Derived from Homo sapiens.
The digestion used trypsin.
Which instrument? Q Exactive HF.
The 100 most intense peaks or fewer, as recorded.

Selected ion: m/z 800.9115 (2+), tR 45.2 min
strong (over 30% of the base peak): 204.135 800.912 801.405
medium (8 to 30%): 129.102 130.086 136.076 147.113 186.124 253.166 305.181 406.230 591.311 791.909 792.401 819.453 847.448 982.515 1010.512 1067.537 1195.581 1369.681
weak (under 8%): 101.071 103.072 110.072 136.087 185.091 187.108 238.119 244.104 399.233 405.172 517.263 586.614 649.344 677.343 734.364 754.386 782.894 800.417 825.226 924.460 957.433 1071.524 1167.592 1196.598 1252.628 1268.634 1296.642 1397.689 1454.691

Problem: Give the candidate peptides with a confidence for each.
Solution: LREMFGLYGQTTGK
Estimated probability: 0.99

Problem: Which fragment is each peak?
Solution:
ion	m/z
y1+	147.113
y2+	204.135
y3+	305.181
y4+	406.230
y6+	591.311
b3+	399.233
b5+	677.343
b6+	734.364
b7+	847.448
b8+	1010.512
b9+	1067.537
b10+	1195.581
b11+	1296.642
b12+	1397.689
y1-H2O+	129.102
y1-NH3+	130.086
y2-H2O+	186.124
y2-NH3+	187.108
y5-NH3+	517.263
b2-NH3+	253.166
a5+	649.344
a7+	819.453
a8+	982.515
a10+	1167.592
p-H2O++	791.909
p-NH3++	792.401
p++	800.912
imm Q	101.071
imm Y	136.076